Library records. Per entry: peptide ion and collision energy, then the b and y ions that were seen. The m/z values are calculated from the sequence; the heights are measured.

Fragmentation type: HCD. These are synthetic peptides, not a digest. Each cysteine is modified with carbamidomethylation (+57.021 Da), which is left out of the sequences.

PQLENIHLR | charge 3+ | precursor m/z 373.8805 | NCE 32
175.119 55 y1
213.135 26 y3 2+
226.119 52 b2
269.677 4 y4 2+
288.203 65 y2
326.698 6 y5 2+
339.203 13 b3
391.219 6 y6 2+
425.262 100 y3
468.245 8 b4
538.346 27 y4
582.288 13 b5
652.389 55 y5
781.432 61 y6
894.516 9 y7

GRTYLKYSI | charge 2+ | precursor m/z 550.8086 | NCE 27
132.102 9 y1
214.130 3 b2
219.134 53 y2
315.178 1 b3
360.214 4 b6 2+
382.197 16 y3
441.745 71 b7 2+
478.241 6 b4
485.261 61 b8 2+
510.292 10 y4
591.325 47 b5
623.376 2 y5
719.420 100 b6
786.440 2 y6
882.483 36 b7
887.487 2 y7
969.515 6 b8

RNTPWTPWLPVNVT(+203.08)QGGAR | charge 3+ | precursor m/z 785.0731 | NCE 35
175.119 20 y1
360.199 10 y4
372.199 10 b3
488.258 20 y5
655.331 7 b5
756.379 77 b6
792.385 8 y6
1005.496 21 y8
1039.511 70 b8
1054.532 49 b17 2+
1152.595 52 b9
1201.617 100 y10

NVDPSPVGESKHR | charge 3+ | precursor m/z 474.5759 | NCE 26
175.119 2 y1
214.119 20 b2
312.178 2 y2
329.146 6 b3
455.249 27 y8 2+
498.765 11 y9 2+
527.305 2 y4
547.291 100 y10 2+
604.805 82 y11 2+
624.304 1 b12 2+
654.339 3 y12 2+
713.369 5 y6
812.437 1 y7
909.490 7 y8
996.522 2 y9

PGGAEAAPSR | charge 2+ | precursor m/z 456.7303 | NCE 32
155.081 22 b2
175.119 9 y1
212.103 24 b3
283.140 19 b4
359.204 15 y3
412.183 10 b5
430.241 17 y4
501.278 35 y5
554.257 3 b7
630.321 33 y6
701.358 10 y7
758.379 41 y8
815.401 100 y9

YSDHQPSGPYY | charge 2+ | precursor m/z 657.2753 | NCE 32
182.081 43 y1
251.103 3 b2
316.127 2 b5 2+
345.145 15 y2
364.654 3 b6 2+
436.680 8 b8 2+
442.197 19 y3
485.207 18 b9 2+
499.219 8 y4
503.188 21 b4
566.738 1 b10 2+
631.247 100 b5
683.304 15 y6
728.300 5 b6
815.332 10 b7
872.353 80 b8
969.406 7 b9
1063.448 1 y9
1132.469 10 b10
1150.480 2 y10

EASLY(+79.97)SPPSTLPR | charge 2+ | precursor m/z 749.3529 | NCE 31
175.119 2 y1
201.087 4 b2
272.172 24 y2
288.119 11 b3
335.698 1 y6 2+
384.224 20 y7 2+
385.256 7 y3
401.203 2 b4
427.740 2 y8 2+
486.303 3 y4
573.336 5 y5
605.797 9 y10 2+
644.233 2 b5
649.313 4 y11 2+
670.388 23 y6
731.265 1 b6
767.441 100 y7
854.473 75 y8
1097.503 52 y9
1210.587 7 y10
1297.619 4 y11

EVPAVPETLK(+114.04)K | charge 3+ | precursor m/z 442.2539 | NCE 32
147.113 6 y1
229.118 15 b2
302.195 2 y4 2+
326.171 4 b3
389.251 42 y2
397.208 10 b4
415.243 42 y6 2+
464.777 3 y7 2+
496.277 4 b5
502.335 19 y3
548.822 5 y9 2+
603.382 36 y4
732.425 15 y5
829.478 100 y6
928.546 8 y7
999.583 5 y8

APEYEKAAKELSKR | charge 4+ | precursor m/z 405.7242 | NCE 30
169.097 3 b2
175.119 10 y1
252.169 7 y4 2+
298.140 2 b3
301.519 9 y8 3+
303.214 3 y2
316.690 3 y5 2+
344.217 6 y9 3+
359.674 2 b6 2+
380.737 8 y6 2+
390.246 19 y3
395.193 1 b7 2+
416.256 12 y7 2+
441.586 15 y11 3+
451.775 27 y8 2+
484.600 15 y12 3+
503.330 19 y4
515.822 17 y9 2+
516.951 100 y13 3+
580.343 12 y10 2+
632.373 21 y5
661.875 34 y11 2+
726.396 22 y12 2+
760.468 6 y6
831.505 6 y7
902.542 6 y8
1030.637 1 y9

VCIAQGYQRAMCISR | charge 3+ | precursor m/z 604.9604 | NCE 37
175.119 18 y1
260.106 43 b2
262.151 3 y2
373.190 5 b3
535.266 4 y4
592.787 2 y9 2+
621.298 26 y10 2+
666.306 5 y5
685.327 26 y11 2+
720.845 98 y12 2+
737.343 9 y6
777.387 100 y13 2+
857.403 42 y14 2+
893.444 10 y7